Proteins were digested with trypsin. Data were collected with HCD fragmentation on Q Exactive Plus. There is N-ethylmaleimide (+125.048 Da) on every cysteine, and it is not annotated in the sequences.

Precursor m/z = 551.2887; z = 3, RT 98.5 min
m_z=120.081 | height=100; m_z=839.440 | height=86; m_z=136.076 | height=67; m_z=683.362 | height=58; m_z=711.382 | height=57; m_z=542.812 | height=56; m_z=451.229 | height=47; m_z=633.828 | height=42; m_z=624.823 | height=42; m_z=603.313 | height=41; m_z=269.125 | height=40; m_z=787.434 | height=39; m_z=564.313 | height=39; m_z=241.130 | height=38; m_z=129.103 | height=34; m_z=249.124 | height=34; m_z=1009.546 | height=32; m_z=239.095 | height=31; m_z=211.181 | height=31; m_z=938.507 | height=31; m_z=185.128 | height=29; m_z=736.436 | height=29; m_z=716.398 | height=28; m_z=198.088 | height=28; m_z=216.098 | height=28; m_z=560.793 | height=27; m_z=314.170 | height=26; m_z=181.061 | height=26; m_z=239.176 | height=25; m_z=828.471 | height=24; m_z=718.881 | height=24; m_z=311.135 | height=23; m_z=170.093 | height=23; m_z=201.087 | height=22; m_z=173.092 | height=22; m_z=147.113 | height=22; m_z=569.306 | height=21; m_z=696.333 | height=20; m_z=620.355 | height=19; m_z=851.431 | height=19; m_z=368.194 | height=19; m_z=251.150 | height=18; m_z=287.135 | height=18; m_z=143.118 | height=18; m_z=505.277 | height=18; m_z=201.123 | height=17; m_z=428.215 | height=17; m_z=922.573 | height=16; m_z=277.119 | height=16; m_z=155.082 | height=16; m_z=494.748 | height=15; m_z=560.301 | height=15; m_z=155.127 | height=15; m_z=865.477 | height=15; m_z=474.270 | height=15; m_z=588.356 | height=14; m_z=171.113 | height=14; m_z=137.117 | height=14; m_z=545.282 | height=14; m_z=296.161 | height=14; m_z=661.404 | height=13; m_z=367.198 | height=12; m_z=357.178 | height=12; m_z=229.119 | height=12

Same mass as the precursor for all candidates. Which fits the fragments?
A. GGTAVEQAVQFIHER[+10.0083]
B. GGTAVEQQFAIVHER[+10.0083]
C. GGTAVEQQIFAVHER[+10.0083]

The answer is A.

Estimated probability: 99%
What each peak is: y1 = 185.128; y2 = 314.170; y3 = 451.229; y4 = 564.313; y5 = 711.382; y6 = 839.440; y7 = 938.507; y8 = 1009.546; y8 2+ = 505.277; y9 2+ = 569.306; y10 2+ = 633.828; y11 2+ = 683.362; y12 2+ = 718.881; b3 = 216.098; b4 = 287.135; y2-H2O = 296.161; y9-H2O 2+ = 560.301; y9-NH3 2+ = 560.793; y10-H2O 2+ = 624.823; b3-H2O = 198.088; b4-H2O = 269.125; b5-H2O = 368.194; b8-H2O = 696.333; precursor-H2O 3+ = 545.282; internal AV-CO = 143.118; internal TA-H2O = 155.082; internal AV = 171.113; internal TA = 173.092; internal VE-CO = 201.123; internal VE = 229.119; internal IH = 251.150; internal VEQ = 357.178; internal AVEQ = 428.215; F immonium = 120.081